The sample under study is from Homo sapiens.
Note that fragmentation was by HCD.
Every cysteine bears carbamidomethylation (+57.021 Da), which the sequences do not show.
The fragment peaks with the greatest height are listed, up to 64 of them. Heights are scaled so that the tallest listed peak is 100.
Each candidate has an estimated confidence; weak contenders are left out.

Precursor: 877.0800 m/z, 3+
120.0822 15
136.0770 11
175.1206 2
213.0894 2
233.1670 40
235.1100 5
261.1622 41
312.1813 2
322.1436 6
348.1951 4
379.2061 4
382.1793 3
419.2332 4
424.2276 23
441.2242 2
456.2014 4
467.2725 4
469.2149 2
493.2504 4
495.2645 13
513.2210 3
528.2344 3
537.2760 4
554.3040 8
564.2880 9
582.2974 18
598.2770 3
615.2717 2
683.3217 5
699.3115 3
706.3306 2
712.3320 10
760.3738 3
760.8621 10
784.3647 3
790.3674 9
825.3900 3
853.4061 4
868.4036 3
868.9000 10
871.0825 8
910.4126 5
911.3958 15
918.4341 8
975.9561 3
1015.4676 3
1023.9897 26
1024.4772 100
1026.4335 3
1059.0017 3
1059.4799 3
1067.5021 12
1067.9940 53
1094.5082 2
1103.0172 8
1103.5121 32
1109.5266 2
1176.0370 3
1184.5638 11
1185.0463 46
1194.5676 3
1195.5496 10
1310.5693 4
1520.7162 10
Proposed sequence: FLYASPDVSEPIDGLNPN(deam)EEEHR
Probability correct: 0.98
Modified residues: deamidation on N18; Elemental formula: C115H169N29O42; Calculated monoisotopic mass: 2628.1980 Da; Error: +7.7 ppm; Intensity explained: 83%; Backbone bonds with an ion: 18 of 22; Taxon: Homo sapiens; Measured neutral mass: 2628.218 Da
Interpreted peaks:
  1024.48 y18++
  1067.99 y19++
  1185.05 y21++
  261.16 b2+
  233.17 a2+
  1103.51 y20++
  424.23 b3+
  582.30 b5+
  911.40 y7+
  120.08 immonium F
  495.26 b4+
  136.08 immonium Y
  712.33 y12++
  760.86 y13++
  868.90 y15++
  1520.72 y13+
  1195.55 y10+
  790.37 y21+++
  564.29 b5-H2O+
  554.30 a5+
  871.08 precursor-H2O+++
  918.43 y16++
  322.14 int(YAS)
  235.11 int(YA)
  456.20 y7++
  467.27 a4+
  348.20 int(LYA)
  1310.57 y11+
  598.28 y10++
  825.39 y14++
  975.96 y17++
  528.23 int(PDVSE)
  1059.48 y19-NH3++
  1176.04 y21-H2O++
  1015.47 y18-H2O++
  513.22 y8++
  699.31 y5+
  175.12 y1+
  312.18 y2+
  441.22 y3+
  1094.51 y20-H2O++
  213.09 int(PD)
  1109.53 b10+